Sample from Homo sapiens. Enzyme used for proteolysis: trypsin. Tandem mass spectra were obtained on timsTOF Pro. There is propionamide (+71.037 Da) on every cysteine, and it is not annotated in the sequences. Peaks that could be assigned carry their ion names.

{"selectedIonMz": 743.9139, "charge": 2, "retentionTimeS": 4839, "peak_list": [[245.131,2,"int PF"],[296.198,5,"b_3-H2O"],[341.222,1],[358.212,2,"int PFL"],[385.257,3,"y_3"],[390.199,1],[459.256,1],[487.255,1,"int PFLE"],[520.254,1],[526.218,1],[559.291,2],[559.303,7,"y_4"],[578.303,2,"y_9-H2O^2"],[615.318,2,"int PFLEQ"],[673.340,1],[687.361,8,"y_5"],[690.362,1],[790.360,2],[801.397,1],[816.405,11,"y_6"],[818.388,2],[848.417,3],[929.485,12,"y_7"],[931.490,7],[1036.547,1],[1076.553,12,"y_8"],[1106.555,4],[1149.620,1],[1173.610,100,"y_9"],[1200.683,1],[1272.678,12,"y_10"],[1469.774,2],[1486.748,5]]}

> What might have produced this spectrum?
ITVPFLEQCPIR - very high, 99%

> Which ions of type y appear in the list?
y3, y4, y5, y6, y7, y8, y9 and y10.

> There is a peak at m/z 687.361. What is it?
Identity of m/z 687.361: y_5 - the last 5 residues (QCPIR), charge 1+.

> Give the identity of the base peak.
The signal at m/z 1173.610 corresponds to y_9, namely the last 9 residues (PFLEQCPIR), charge 1+.

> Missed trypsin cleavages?
No missed sites.